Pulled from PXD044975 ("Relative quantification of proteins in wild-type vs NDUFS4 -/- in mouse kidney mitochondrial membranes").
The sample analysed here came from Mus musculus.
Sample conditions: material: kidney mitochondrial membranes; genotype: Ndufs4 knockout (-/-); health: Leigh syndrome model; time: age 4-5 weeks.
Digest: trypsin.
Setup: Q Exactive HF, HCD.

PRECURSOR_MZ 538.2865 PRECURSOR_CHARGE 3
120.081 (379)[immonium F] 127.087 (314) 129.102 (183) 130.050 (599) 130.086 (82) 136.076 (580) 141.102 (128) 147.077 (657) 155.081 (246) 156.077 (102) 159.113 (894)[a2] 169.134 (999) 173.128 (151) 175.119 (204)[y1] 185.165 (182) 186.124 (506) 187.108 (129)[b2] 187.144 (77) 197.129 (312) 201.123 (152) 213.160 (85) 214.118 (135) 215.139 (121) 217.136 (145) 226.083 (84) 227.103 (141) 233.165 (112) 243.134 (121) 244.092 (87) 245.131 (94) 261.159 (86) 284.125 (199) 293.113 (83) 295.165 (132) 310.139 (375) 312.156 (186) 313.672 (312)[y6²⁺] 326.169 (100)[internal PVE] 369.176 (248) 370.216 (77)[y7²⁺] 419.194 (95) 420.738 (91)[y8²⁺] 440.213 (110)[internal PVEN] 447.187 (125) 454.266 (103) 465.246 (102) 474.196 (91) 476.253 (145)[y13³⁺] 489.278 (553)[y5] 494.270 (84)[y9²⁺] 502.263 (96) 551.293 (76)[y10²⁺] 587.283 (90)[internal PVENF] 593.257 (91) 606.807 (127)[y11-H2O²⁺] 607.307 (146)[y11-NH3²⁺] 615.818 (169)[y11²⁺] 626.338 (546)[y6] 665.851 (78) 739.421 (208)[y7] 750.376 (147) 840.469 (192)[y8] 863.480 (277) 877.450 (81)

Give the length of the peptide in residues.
Residues: 15.

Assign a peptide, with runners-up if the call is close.
1. SVPVENFTIHGGLSR [almost certain]